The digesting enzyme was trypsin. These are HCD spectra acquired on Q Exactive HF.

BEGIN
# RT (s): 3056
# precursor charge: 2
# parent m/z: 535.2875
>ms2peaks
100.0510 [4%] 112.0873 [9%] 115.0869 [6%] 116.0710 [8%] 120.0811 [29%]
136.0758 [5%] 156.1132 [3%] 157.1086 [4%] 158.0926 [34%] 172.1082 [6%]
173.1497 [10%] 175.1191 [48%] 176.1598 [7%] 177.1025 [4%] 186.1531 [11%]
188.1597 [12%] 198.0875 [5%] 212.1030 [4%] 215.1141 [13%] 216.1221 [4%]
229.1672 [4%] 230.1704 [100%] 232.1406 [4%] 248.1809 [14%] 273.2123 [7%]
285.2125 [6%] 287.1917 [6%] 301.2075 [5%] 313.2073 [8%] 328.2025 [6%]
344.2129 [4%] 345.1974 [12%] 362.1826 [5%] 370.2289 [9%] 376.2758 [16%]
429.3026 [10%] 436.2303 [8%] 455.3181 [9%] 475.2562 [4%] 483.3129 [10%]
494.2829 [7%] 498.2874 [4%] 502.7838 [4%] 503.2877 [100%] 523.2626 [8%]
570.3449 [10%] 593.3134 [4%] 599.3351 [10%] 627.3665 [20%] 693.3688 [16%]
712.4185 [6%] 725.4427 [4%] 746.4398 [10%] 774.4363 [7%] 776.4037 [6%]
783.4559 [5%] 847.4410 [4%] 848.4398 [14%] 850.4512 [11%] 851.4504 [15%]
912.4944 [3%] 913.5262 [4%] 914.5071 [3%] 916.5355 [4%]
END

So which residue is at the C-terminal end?
It is arginine (R).

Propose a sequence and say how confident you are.
(tmt)-M(ox)GISGFGR (confidence 0.99)

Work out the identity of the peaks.
  175.1191 y1
  232.1406 y2
  436.2303 y4
  523.2626 y5
  693.3688 y7
  157.1086 y1-H2O
  158.0926 y1-NH3
  215.1141 y2-NH3
  362.1826 y3-NH3
  370.2289 b2-CH4SO
  483.3129 b3-CH4SO
  570.3449 b4-CH4SO
  627.3665 b5-CH4SO
  774.4363 b6-CH4SO
  503.2877 prec-CH4SO^2+
  112.0873 immonium R-NH3
  120.0811 immonium F
  230.1704 intact tag

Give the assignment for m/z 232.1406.
The ion at m/z 232.1406 is y2, corresponding to the last 2 residues (GR), charge 1+.